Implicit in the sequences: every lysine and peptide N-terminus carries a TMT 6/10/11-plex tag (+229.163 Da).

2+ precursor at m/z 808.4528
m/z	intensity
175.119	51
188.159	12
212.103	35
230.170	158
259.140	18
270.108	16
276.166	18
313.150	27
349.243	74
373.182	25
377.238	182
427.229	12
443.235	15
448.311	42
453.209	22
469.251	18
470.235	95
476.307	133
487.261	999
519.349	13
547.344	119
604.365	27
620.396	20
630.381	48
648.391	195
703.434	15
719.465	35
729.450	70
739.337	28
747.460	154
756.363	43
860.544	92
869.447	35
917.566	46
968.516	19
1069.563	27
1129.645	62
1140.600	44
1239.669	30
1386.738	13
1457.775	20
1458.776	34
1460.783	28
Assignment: FVATVIGPDPNTR, 0.99
Molecular formula: C70[13C]4H119N18[15N]O21
Theoretical neutral mass: 1614.8932 Da
Mass error: -1.4 ppm
Species: Drosophila melanogaster
Neutral mass: 1614.891 Da
Residues whose order the peaks leave open: P8-D9, P10-N11
Peak labels: y1 175.119; internal PN 212.103; cleaved tag 230.170; y2-NH3 259.140; internal GPD 270.108; y2 276.166; internal PNT 313.150; a1 349.243; y3-NH3 373.182; b1 377.238; a2 448.311; y4-H2O 469.251; y4-NH3 470.235; b2 476.307; y4 487.261; a3 519.349; b3 547.344; a4 620.396; b4-H2O 630.381; b4 648.391; a5 719.465; b5-H2O 729.450; y7-NH3 739.337; b5 747.460; y7 756.363; b6 860.544; y8 869.447; b7 917.566; y9 968.516; y10 1069.563; b9 1129.645; y11 1140.600; y12 1239.669

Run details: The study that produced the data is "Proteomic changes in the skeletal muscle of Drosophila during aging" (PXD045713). The sample was taken from Drosophila melanogaster. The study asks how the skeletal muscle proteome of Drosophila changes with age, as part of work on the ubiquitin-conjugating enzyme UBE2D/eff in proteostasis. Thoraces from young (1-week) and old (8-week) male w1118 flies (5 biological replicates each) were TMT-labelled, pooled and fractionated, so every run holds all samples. The sample: run type: fraction series; strain: w1118; material: thorax (skeletal muscle), male; mixed conditions: age 1 week and 8 weeks; fraction: 5. For digestion, trypsin was used. Mass spectrometer: Orbitrap Fusion. Fragmentation method: HCD.